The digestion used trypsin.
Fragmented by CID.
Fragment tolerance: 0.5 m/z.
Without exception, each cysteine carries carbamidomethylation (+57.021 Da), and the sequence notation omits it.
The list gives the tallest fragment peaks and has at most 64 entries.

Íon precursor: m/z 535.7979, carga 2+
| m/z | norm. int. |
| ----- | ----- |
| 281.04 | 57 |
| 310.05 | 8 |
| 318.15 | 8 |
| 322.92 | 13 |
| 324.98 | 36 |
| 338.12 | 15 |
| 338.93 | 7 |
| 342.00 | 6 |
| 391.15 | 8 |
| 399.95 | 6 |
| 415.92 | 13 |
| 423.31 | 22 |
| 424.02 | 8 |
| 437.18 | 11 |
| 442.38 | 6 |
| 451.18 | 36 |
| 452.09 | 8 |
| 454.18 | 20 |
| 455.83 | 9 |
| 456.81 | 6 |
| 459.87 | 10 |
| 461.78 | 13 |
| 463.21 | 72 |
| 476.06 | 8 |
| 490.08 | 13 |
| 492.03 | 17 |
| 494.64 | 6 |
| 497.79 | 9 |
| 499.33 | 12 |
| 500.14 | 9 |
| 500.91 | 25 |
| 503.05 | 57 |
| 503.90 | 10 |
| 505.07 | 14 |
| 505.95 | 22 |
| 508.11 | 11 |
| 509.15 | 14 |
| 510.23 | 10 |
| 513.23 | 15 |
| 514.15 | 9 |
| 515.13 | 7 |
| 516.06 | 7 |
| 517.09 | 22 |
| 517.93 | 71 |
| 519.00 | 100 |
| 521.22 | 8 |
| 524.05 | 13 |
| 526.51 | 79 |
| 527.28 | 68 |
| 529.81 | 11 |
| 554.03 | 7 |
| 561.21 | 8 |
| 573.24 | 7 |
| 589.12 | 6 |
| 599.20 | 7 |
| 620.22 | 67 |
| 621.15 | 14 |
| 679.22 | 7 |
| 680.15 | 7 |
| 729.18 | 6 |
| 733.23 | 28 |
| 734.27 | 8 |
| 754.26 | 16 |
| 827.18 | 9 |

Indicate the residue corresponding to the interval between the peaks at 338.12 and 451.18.
The match is leucine or isoleucine (L/I): gap 113.06, residue mass 113.08.

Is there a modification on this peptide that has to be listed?
Yes, list cyclisation to pyroglutamate on the N-terminus.

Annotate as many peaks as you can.
391.15	y3 +FPK
505.07	y4 +N
620.22	y5 +D
733.23	y6 +I
338.12	b3 +(-17.03)-QLI
451.18	b4 +I
310.05	a3
526.51	p-H2O++
452.09	b4 iso1
621.15	y5 iso1
734.27	y6 iso1

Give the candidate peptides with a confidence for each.
(-17.03)-QLIIDNFPK
Certainty: 95%

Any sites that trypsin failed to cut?
No site was missed.